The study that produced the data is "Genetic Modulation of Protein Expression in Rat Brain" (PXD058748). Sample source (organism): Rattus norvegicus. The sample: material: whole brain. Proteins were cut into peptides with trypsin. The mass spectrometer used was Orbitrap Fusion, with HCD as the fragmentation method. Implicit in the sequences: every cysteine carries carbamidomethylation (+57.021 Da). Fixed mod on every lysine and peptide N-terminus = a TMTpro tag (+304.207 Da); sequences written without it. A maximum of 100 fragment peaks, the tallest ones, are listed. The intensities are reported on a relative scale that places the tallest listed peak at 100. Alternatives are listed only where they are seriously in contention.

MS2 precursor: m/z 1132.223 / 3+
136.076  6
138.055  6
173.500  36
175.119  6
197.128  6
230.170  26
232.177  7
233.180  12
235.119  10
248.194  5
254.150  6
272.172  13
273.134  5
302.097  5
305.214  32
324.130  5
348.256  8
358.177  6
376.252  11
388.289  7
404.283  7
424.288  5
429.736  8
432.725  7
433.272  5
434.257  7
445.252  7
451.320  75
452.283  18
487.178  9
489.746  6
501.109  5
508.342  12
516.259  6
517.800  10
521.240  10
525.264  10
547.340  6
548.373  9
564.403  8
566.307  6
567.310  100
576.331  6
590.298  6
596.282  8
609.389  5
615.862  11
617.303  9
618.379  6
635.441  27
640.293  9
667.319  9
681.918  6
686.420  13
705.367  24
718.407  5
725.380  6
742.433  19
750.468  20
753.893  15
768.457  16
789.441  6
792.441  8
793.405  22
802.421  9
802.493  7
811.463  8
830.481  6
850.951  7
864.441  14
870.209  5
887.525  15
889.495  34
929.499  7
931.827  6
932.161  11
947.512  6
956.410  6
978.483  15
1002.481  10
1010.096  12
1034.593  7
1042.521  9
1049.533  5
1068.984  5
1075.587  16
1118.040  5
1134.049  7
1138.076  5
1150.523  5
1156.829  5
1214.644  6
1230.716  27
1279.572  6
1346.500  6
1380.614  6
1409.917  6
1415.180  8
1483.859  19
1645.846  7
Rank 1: FDPEANADDACTYHPGVPVFHDALK
Estimated confidence: very strong, 99%
Not ruled out: nothing close
Mods: only the fixed ones
Monoisotopic mass: 3393.6585 Da
Share of listed intensity explained: 44%
Backbone bonds with an ion: 14 of 24
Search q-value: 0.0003
Source protein: Cysteine and histidine-rich domain-containing protein 1 (Chordc1, D4A4T9)
Protein positions: 14-38
Protein's organism: Rattus norvegicus
Precursor neutral mass: 3393.647 Da
Matched peaks: 136.076 = immonium Y | 254.150 = internal PGV | 302.097 = internal ADD | 305.214 = cleaved tag | 324.130 = internal HDA | 424.288 = a1 | 451.320 = y1 | 452.283 = b1 | 517.800 = y6++ | 564.403 = y2 | 567.310 = b2 | 596.282 = internal PVFHD | 615.862 = y8++ | 635.441 = y3 | 667.319 = internal PVFHDA | 742.433 = y11++ | 750.468 = y4 | 793.405 = b4 | 864.441 = b5 | 887.525 = y5 | 956.410 = b14++ | 978.483 = b6 | 1034.593 = y6 | 1230.716 = y8 | 1279.572 = b9 | 1380.614 = b22++ | 1483.859 = y11